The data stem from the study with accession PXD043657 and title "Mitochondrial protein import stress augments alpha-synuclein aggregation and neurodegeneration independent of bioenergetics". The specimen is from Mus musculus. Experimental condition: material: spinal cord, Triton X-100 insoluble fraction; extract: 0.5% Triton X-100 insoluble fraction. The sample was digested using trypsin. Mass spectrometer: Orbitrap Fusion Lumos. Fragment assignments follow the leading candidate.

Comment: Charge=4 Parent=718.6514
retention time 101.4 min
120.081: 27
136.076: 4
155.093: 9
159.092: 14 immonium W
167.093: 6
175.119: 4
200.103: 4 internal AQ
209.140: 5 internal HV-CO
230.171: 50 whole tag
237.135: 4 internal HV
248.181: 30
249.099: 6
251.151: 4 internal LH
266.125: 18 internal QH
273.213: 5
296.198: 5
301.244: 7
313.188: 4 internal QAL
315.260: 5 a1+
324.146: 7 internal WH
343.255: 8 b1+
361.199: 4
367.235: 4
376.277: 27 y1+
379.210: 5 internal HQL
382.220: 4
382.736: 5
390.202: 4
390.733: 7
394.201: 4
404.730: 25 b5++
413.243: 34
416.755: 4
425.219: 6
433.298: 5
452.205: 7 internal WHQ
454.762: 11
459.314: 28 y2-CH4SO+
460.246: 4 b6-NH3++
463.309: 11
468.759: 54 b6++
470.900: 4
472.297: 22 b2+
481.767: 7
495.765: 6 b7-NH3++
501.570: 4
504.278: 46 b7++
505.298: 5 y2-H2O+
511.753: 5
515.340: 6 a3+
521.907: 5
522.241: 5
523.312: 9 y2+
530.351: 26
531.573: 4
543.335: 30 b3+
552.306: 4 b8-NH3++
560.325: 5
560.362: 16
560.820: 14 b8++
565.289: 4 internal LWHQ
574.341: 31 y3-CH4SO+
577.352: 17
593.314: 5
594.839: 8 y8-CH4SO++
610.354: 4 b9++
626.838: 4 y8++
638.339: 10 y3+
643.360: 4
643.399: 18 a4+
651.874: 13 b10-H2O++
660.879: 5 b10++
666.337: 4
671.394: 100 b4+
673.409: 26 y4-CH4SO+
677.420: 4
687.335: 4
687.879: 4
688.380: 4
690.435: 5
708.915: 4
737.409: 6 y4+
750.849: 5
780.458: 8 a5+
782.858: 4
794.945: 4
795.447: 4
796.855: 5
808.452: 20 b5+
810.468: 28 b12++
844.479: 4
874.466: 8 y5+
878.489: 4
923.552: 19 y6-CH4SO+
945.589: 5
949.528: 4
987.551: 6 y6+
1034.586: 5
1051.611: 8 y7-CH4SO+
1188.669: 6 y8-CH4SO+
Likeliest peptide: [TMT6plex]-LEAQHQALVTLWHQLHVDM[Oxidation]K[TMT6plex]
Assignment confidence: 99%
Modifications: a TMT 6/10/11-plex tag on the N-terminus, oxidation on M19 and a TMT 6/10/11-plex tag on K20 | Calculated mass: 2870.5631 Da | Bond coverage: 17 of 19 | Protein match: Plectin (Plec, Q9QXS1) | Species: Mus musculus